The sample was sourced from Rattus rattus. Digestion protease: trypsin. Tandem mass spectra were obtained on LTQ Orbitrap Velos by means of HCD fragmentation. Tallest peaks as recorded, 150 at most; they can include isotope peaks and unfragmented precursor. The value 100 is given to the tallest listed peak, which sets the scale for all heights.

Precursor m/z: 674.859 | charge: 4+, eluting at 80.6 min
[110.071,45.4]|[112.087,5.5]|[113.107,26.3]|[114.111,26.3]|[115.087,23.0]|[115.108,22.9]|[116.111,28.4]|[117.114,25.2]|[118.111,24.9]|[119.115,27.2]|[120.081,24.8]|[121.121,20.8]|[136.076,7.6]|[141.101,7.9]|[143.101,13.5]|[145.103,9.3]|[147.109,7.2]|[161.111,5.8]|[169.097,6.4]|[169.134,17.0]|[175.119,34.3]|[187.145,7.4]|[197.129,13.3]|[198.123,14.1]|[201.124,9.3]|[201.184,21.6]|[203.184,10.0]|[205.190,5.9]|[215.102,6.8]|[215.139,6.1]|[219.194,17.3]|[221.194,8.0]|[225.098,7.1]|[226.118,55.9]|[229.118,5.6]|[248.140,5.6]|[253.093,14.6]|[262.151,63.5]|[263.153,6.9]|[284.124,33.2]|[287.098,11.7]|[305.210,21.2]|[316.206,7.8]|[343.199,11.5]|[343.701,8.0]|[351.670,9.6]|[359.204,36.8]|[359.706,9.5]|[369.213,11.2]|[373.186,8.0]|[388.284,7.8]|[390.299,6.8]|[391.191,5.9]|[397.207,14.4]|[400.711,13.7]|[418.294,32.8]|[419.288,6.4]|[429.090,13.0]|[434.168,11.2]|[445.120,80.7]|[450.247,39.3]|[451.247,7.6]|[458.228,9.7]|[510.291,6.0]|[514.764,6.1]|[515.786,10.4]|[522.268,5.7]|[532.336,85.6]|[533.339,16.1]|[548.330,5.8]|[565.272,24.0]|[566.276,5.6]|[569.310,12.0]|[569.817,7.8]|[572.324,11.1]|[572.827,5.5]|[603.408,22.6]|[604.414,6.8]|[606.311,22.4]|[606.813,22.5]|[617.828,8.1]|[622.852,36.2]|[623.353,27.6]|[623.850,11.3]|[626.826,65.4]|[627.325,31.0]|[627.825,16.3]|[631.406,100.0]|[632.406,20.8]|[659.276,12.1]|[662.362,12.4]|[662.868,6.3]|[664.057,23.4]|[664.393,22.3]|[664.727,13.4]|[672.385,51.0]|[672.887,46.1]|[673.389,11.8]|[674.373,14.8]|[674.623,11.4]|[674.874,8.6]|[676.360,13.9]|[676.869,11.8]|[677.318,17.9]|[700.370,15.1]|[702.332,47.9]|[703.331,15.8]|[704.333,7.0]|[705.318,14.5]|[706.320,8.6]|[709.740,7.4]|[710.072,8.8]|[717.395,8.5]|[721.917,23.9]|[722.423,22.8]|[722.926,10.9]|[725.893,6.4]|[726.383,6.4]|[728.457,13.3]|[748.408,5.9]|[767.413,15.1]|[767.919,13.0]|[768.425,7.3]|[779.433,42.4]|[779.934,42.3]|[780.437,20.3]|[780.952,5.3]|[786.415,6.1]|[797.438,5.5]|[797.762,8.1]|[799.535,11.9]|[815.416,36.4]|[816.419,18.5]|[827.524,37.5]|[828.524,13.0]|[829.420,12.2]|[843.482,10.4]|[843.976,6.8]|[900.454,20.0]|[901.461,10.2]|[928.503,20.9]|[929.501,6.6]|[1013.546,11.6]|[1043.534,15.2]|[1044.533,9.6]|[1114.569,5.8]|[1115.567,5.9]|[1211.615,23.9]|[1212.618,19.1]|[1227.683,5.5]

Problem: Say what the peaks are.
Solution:
m/z 175.119: y1
m/z 450.247: y3
m/z 565.272: y4
m/z 702.332: y5
m/z 351.670: y5^2
m/z 815.416: y6
m/z 928.503: y7
m/z 1043.534: y8
m/z 522.268: y8^2
m/z 1114.569: y9
m/z 1211.615: y10
m/z 606.311: y10^2
m/z 418.294: b1
m/z 532.336: b2
m/z 631.406: b3
m/z 728.457: b4
m/z 827.524: b5
m/z 1115.567: b19-NH3^2
m/z 390.299: a1
m/z 603.408: a3
m/z 799.535: a5
m/z 284.124: int(DPA)
m/z 287.098: int(GGGD)
m/z 373.186: int(PQF)
m/z 397.207: int(PADI)
m/z 510.291: int(PADII)
m/z 569.310: int(PVPQF)
m/z 110.071: H immonium
m/z 112.087: R-NH3 immonium
m/z 305.210: intact tag
m/z 113.107: reporter ion
m/z 114.111: reporter ion
m/z 115.108: reporter ion
m/z 116.111: reporter ion
m/z 117.114: reporter ion
m/z 118.111: reporter ion
m/z 119.115: reporter ion
m/z 121.121: reporter ion
m/z 451.247: y3+i
m/z 533.339: b2+i
m/z 566.276: y4+i
m/z 604.414: a3+i
m/z 606.813: y10^2+i
m/z 632.406: b3+i
m/z 703.331: y5+i
m/z 704.333: y5+2i
m/z 816.419: y6+i
m/z 828.524: b5+i
m/z 929.501: y7+i
m/z 1044.533: y8+i
m/z 1212.618: y10+i

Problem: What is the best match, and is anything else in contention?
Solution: (itraq8)-INVPVPQFGGGDPADIIHDFQR (near certain, 99%)

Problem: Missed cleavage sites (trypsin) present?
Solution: Zero missed sites.

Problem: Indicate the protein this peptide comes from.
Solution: Integral membrane protein 2C (Itm2c, Q5PQL7, Rattus norvegicus), residues 131 to 152.

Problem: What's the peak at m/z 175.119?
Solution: You are looking at y1 at m/z 175.119, which corresponds to the last residue (R), charge 1+.

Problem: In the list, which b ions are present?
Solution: b1, b2, b3, b4 and b5.